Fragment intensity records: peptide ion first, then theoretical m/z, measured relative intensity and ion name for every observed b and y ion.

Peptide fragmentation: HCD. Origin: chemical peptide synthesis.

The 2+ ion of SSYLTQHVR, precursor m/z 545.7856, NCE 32
175.071	8	b2+
175.119	55	y1+
274.187	8	y2+
338.135	11	b3+
377.222	12	y6++
458.754	10	y7++
502.270	11	y8++
539.305	40	y4+
640.353	100	y5+
753.437	82	y6+
916.500	10	y7+

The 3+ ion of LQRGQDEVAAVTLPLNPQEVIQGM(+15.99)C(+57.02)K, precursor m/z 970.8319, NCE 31
147.113	4	y1+
242.150	19	b2+
307.143	20	y2+
349.683	2	b6++
398.251	6	b3+
414.204	20	b7++
454.179	5	y3+
463.738	40	b8++
499.257	88	b9++
511.200	54	y4+
534.775	100	b10++
554.760	2	y9++
583.331	7	b5+
584.309	23	b11++
603.286	41	y10++
634.833	47	b12++
639.259	46	y5+
660.308	10	y11++
691.375	4	b13++
698.358	29	b6+
739.902	3	b14++
752.343	44	y6+
765.376	39	y13++
821.918	8	y14++
827.401	33	b7+
851.411	25	y7+
926.469	47	b8+
957.495	5	y17++
980.454	24	y8+
997.506	51	b9+
1068.543	60	b10+
1108.513	7	y9+
1167.612	21	b11+
1205.565	92	y10+
1268.659	26	b12+
1319.608	23	y11+
1381.743	75	b13+
1432.692	6	y12+
1529.745	76	y13+
1591.880	5	b15+
1705.923	14	b16+
1743.877	5	y15+

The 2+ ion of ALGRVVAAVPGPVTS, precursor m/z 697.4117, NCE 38
106.050	1	y1+
185.128	2	b2+
207.098	26	y2+
242.150	2	b3+
306.166	1	y3+
334.216	1	b7++
369.735	3	b8++
398.251	14	b4+
403.219	28	y4+
419.269	1	b9++
460.240	9	y5+
467.795	1	b10++
497.319	5	b5+
557.293	69	y6+
596.388	7	b6+
656.361	4	y7+
667.425	16	b7+
738.462	93	b8+
837.531	100	b9+
934.583	1	b10+
991.605	28	b11+
1088.657	1	b12+
1187.726	2	b13+
1209.695	1	y13+

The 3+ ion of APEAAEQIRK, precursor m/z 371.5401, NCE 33
147.113	100	y1+
169.097	29	b2+
298.140	34	b3+
303.214	25	y2+
369.177	19	b4+
372.722	34	y6++
408.240	56	y7++
416.298	28	y3+
472.762	26	y8++
544.357	40	y4+
673.399	28	y5+
744.436	50	y6+

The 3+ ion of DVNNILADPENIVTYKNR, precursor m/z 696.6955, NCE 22
175.119	1	y1+
215.103	5	b2+
289.162	1	y2+
329.146	3	b3+
390.722	1	y6++
417.257	1	y3+
443.188	12	b4+
504.285	1	y8++
556.273	20	b5+
568.807	1	y9++
580.320	1	y4+
617.333	18	y10++
669.357	4	b6+
674.846	15	y11++
681.368	1	y5+
710.365	37	y12++
740.394	1	b7+
766.907	100	y13++
780.436	1	y6+
823.449	13	y14++
855.421	1	b8+
880.471	7	y15++
893.520	1	y7+
937.492	8	y16++
1233.659	1	y10+

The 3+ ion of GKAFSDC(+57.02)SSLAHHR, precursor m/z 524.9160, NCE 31
156.593	1	y2++
175.119	17	y1+
186.124	42	b2+
225.122	7	y3++
257.161	13	b3+
260.641	4	y4++
312.178	24	y2+
317.183	5	y5++
360.699	3	y6++
404.229	6	b4+
449.237	25	y3+
484.230	16	y8++
520.274	29	y4+
541.743	12	y9++
585.259	43	y10++
606.288	4	b6+
631.285	2	b12++
633.358	10	y5+
658.794	47	y11++
694.312	100	y12++
720.390	11	y6+
758.360	2	y13++
807.422	12	y7+
940.383	4	b9+
967.453	4	y8+
1124.504	2	b11+
1169.512	4	y10+

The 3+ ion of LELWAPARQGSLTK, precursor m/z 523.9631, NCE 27
147.113	3	y1+
243.134	45	b2+
248.160	4	y2+
356.218	6	b3+
361.245	1	y3+
395.233	1	y7++
430.751	1	y8++
448.277	1	y4+
479.277	26	y9++
505.298	1	y5+
514.796	40	y10++
542.297	1	b4+
607.836	57	y11++
613.334	1	b5+
633.357	1	y6+
664.378	100	y12++
710.387	1	b6+
728.899	23	y13++
781.424	1	b7+
789.458	1	y7+
860.495	1	y8+
957.548	6	y9+
1028.585	3	y10+
1209.637	1	b11+
1214.664	1	y11+

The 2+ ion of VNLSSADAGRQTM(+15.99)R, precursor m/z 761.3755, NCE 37
175.119	38	y1+
214.119	100	b2+
327.203	23	b3+
414.235	3	b4+
418.214	56	y7++
598.278	3	y11++
654.820	3	y12++
687.331	10	b7+
707.362	36	y5+
711.841	5	y13++
835.420	3	y7+
971.490	10	b10+
1200.597	4	b12+

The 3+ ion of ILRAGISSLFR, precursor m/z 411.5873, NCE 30
161.597	1	y2++
175.119	20	y1+
192.142	1	b3++
218.139	3	y3++
227.175	2	b2+
256.171	3	b5++
261.655	2	y4++
312.713	1	b6++
322.187	45	y2+
356.229	2	b7++
383.277	5	b3+
435.271	41	y3+
454.314	2	b4+
503.793	30	y9++
511.335	68	b5+
522.303	55	y4+
560.335	100	y10++
609.336	62	y5+
624.419	28	b6+
711.451	4	b7+
722.420	1	y6+
779.441	1	y7+
798.483	5	b8+
850.478	3	y8+